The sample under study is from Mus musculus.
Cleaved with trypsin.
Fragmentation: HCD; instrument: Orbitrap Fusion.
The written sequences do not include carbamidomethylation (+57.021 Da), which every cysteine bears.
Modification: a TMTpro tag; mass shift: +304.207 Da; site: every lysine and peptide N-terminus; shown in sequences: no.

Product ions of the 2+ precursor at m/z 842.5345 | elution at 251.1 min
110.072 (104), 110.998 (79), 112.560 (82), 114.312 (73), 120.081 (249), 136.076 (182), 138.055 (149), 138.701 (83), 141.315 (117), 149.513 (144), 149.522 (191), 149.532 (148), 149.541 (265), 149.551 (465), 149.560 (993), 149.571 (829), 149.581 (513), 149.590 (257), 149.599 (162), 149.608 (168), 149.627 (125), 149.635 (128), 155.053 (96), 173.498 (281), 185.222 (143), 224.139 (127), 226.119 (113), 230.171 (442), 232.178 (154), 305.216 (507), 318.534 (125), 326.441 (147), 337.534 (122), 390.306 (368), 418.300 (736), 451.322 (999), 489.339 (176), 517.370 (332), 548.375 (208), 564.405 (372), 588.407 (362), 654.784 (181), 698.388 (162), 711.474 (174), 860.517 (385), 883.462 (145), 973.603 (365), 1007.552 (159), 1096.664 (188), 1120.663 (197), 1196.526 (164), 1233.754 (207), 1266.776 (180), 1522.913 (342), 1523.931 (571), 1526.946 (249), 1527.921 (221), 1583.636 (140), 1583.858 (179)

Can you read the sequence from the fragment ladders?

Given a precursor m/z of 842.5345 and a charge of 2+, the neutral mass equals 1683.054 Da.

We read the y series from the C-terminus, starting from water plus a proton (19.018):
y1 451.322: +432.304 = K(+304.21)
y2 564.405: +113.083 = L/I
y3 711.474: +147.069 = F
y(n) 1096.664: +385.190 = a gap that this step does not resolve
y(n) 1266.776: +170.112 = a gap that could be A + V, or G + L/I
MH+ - last y ion: 417.29 = L/I with the terminal +304.21

For the b series, read from the N-terminus and start from a proton (1.007):
b1 418.300: +417.293 = L/I with the terminal +304.21
b2 517.370: +99.070 = V
b3 588.407: +71.037 = A
b(n) 860.517: +272.110 = a gap that this step does not resolve
b(n) 973.603: +113.086 = L/I
b(n) 1120.663: +147.060 = F
b(n) 1233.754: +113.091 = L/I
From the last b ion to the whole peptide (MH+, less water): 432.30 = K(+304.21)

These singly charged ions give only part of the sequence: LVA(272.110 Da)LFLK. Any L could be I.

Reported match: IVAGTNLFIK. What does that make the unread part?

Gap 272.110 -> GTN (272.112)
Its calculated mass is 1683.058 Da, and the precursor gives 1683.054.

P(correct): 0.99
Assignments: 120.081 imm. F; 305.216 cleaved tag; 390.306 a1; 418.300 b1; 451.322 y1; 517.370 b2; 564.405 y2; 588.407 b3; 711.474 y3; 860.517 b6; 973.603 b7; 1096.664 y7; 1120.663 b8; 1233.754 b9; 1266.776 y9